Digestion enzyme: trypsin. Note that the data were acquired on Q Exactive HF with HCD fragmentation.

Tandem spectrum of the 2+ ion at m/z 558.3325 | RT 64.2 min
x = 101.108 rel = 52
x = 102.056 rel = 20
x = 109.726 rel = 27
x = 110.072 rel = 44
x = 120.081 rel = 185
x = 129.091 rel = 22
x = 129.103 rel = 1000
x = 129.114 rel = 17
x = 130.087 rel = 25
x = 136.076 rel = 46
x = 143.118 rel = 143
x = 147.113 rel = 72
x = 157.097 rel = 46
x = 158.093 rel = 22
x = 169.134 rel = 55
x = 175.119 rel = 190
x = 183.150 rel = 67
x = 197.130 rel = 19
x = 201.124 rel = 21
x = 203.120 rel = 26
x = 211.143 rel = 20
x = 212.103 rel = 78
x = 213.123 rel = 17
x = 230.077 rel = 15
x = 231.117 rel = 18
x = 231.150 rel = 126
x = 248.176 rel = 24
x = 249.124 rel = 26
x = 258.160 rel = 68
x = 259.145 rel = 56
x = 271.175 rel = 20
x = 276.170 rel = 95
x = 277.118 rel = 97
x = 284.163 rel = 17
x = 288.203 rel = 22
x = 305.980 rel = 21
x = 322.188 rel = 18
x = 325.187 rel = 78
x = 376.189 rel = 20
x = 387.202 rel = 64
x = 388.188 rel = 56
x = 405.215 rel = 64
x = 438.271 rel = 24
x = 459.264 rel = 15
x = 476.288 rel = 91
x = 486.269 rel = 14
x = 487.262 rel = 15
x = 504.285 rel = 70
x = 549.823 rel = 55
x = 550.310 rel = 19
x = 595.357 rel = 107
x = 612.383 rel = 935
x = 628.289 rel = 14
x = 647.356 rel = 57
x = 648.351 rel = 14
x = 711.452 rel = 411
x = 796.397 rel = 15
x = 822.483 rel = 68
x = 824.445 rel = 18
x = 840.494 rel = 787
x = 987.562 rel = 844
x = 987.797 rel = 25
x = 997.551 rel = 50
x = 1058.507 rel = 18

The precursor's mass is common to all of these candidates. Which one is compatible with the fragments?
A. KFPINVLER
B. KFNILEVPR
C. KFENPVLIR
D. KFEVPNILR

D, namely KFEVPNILR.

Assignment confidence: 0.99
Assigned peaks: y1 +R at 175.119; y2 +L at 288.203; y5 +PNI at 612.383; y6 +V at 711.452; y7 +E at 840.494; y8 +F at 987.562; b2 +KF at 276.170; b3 +E at 405.215; b4 +V at 504.285; y1-NH3 at 158.093; y2-NH3 at 271.175; y5-NH3 at 595.357; y7-H2O at 822.483; b2-H2O at 258.160; b2-NH3 at 259.145; b3-H2O at 387.202; b3-NH3 at 388.188; b4-H2O at 486.269; a1 at 101.108; a2 at 248.176; a4 at 476.288; p-NH3^2+ at 549.823; internal-VP-CO at 169.134; internal-VP at 197.130; internal-PN at 212.103; internal-FE-CO at 249.124; internal-FE at 277.118; internal-PNI at 325.187; internal-FEV at 376.189; internal-PNIL at 438.271; imm E at 102.056; imm F at 120.081; imm R at 129.114